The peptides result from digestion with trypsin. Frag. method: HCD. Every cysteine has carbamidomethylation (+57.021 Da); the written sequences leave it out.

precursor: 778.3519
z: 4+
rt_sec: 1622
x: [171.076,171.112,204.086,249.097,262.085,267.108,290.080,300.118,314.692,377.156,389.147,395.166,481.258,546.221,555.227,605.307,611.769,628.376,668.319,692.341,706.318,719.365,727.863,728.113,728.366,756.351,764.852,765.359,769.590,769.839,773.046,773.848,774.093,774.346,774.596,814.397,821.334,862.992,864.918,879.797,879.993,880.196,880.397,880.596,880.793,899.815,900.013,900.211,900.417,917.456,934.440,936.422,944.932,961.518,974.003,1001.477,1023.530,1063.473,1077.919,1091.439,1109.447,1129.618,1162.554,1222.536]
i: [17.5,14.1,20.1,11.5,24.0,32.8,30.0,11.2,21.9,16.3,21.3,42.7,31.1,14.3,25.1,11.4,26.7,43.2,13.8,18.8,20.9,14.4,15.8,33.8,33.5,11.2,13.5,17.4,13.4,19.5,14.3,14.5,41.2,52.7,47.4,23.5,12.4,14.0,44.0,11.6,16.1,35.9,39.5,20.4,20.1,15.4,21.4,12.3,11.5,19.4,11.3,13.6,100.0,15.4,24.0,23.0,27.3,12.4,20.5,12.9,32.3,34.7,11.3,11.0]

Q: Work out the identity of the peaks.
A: y5 605.307 | y6 +S 692.341 | y8 +NQ 934.440 | y9 +E 1063.473 | y10 +V 1162.554 | y13^2 +QTH 764.852 | y14^2 +V 814.397 | y15^2 +T 864.918 | y16^2 +C 944.932 | y17^2 +I 1001.477 | b2 +EH 267.108 | b3 +Q 395.166 | b6 +PDV 706.318 | b7 +D 821.334 | b10 +SSN 1109.447 | b10^2 555.227 | b11 +I 1222.536 | b11^2 611.769 | y13-NH3^2 756.351 | y16-NH3^2 936.422 | b2-H2O 249.097 | b3-H2O 377.156 | b10-H2O 1091.439 | b10-H2O^2 546.221 | p-H2O^4 773.848 | p-NH3^4 774.093 | int. CT 262.085 | y13^2 13C 765.359 | p-NH3^4 13C 774.346 | p-NH3^4 13C2 774.596

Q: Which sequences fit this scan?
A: EHQPDVDSSNICTVQTHVENQSANCLK, probability 0.99

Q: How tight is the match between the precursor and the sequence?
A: m/z (calc) = 778.3530; error = -1.4 ppm.